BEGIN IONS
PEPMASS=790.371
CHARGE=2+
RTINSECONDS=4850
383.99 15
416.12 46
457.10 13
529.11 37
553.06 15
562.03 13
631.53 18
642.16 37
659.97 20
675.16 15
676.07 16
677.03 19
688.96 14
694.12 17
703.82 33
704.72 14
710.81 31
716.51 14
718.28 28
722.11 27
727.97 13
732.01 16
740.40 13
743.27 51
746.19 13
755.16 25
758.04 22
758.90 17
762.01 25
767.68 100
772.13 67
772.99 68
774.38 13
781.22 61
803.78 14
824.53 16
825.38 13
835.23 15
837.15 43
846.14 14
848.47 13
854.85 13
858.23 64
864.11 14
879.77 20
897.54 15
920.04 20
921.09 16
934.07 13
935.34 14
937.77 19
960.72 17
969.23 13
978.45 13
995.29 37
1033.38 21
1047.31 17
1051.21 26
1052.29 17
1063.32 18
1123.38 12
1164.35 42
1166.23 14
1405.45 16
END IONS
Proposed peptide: C(nem)C(nem)QHDTILGIAR
How sure: very strong, 99%
Lower-ranked matches: -
Share of listed intensity explained: 38%
Taxon: Mus musculus
Measured neutral mass: 1578.727 Da
Order not fixed by the main ion series: G9-A11
Peaks accounted for: y4 = 416.12, b2 = 457.10, y5 = 529.11, y6 = 642.16, a4 = 694.12, b4 = 722.11, y7 = 743.27, prec-H2O++ = 781.22, b5 = 837.15, y8 = 858.23, b6-H2O = 920.04, y9-NH3 = 978.45, y9 = 995.29, b7 = 1051.21, b7 isotope = 1052.29, y10 = 1123.38, b8 = 1164.35, b11 = 1405.45

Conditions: Proteins were subjected to digestion with trypsin. The measurements used Orbitrap Fusion Lumos as the mass spectrometer and CID for fragmentation. Fragment m/z values are accurate only to about 0.5.